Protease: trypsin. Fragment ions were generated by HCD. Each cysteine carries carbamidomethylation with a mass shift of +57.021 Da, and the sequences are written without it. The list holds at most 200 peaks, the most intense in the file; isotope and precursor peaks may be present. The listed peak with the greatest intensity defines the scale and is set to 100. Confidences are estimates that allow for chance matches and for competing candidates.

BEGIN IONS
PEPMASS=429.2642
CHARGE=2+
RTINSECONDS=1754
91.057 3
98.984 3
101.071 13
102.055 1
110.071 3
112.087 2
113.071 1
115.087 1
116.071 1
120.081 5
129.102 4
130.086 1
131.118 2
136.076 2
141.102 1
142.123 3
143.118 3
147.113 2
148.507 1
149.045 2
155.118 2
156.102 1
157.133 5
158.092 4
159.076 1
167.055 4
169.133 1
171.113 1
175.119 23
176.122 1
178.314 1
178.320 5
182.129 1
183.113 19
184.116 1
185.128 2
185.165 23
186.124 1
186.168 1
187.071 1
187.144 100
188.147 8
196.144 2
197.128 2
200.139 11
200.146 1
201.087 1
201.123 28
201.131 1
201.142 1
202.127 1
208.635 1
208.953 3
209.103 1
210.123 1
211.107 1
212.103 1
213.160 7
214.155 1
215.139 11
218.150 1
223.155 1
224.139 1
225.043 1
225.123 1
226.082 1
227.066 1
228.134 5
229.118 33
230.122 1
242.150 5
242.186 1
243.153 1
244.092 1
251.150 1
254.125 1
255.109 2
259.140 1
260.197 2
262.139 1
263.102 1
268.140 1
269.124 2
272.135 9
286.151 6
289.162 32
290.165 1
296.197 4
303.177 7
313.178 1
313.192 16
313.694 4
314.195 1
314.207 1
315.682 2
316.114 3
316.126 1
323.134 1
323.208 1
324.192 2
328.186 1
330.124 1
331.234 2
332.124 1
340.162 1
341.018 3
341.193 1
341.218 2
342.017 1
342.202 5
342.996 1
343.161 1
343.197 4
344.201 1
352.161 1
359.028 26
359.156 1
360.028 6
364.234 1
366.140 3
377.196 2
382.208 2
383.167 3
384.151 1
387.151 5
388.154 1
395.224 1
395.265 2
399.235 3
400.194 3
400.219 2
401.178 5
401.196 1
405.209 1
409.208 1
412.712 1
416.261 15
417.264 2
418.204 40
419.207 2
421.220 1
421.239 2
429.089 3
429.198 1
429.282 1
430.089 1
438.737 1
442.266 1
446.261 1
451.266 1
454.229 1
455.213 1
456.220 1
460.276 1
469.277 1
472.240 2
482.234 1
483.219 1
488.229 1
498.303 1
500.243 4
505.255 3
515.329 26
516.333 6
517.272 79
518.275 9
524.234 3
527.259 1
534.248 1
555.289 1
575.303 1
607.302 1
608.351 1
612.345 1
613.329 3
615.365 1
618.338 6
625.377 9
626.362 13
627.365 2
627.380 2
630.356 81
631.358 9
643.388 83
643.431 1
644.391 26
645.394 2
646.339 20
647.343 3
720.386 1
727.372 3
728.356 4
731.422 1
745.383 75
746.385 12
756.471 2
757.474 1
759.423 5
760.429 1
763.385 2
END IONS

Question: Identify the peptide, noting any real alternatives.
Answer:
1) TIQVLQR, 0.99

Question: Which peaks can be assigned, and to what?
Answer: 175.119 y1 +R, 303.177 y2 +Q, 416.261 y3 +L, 515.329 y4 +V, 643.388 y5 +Q, 756.471 y6 +I, 215.139 b2 +TI, 343.197 b3 +Q, 442.266 b4 +V, 158.092 y1-NH3, 286.151 y2-NH3, 399.235 y3-NH3, 498.303 y4-NH3, 626.362 y5-NH3, 197.128 b2-H2O, 187.144 a2, 341.218 internal-IQV, 469.277 internal-QVLQ, 101.071 imm. Q, 112.087 imm. R-NH3, 176.122 y1 13C, 188.147 a2 13C, 344.201 b3 13C, 417.264 y3 13C, 516.333 y4 13C, 627.365 y5-NH3 13C, 644.391 y5 13C, 645.394 y5 13C2, 757.474 y6 13C

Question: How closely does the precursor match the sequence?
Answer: Referenced to the computed m/z of 429.2638, the error is +0.9 ppm.

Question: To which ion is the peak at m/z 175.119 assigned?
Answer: Peak at m/z 175.119, assigned y1: the last residue (R), charge 1+.